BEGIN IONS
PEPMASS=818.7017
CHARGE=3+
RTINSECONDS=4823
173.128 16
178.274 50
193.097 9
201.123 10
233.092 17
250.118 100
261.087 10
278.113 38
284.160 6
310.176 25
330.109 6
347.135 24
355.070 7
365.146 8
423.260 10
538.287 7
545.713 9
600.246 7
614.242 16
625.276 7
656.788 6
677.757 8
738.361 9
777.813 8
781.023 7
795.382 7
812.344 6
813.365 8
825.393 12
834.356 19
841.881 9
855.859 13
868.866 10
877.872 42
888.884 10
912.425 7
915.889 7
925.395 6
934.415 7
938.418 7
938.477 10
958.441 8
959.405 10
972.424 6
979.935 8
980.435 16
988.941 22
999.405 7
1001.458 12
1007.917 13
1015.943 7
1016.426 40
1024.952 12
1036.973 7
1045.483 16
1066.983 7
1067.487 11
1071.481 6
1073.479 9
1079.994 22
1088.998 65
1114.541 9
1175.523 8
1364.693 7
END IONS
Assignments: y2 +YK (310.176), y3 +I (423.260), y4 +D (538.287), y8 (1001.458), y9 +I (1114.541), y11 +HL (1364.693), y14++ +NME[Cation:Ca] (888.884), y15++ +V (938.418), y16++ +T (988.941), y17++ +L (1045.483), y18++ +S (1088.998), b2 +NY (278.113), b3 +S (365.146), b10++ (614.242), b17++ (1016.426), y16-H2O++ (979.935), y16-NH3++ (980.435), y17-NH3++ (1036.973), y18-H2O++ (1079.994), b2-NH3 (261.087), b3-H2O (347.135), b17-NH3++ (1007.917), a2 (250.118), internal SL-CO (173.128), internal SL (201.123)
First choice: NYSLTVNMEHLIGYNEDIYK plus a calcium ion in place of two protons (+37.947 Da), site not determined
Conf.: 0.90
Protein match: Minichromosome maintenance protein 5 (MCM5, P29496)
Protein positions: 58-77
Organism: Saccharomyces cerevisiae

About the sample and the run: The specimen is from Saccharomyces cerevisiae. Conditions of this sample: run type: fraction series; material: purified MCM2-7 double hexamer-Sld3/Sld7 protein complex; treatment: BS3 crosslinking; dose: 5 mM BS3; extract: tryptic peptides, size exclusion enriched crosslinked peptides; fraction: SEC fraction 9. Peptides were produced with trypsin as the protease. Acquisition was done on Orbitrap Fusion Lumos.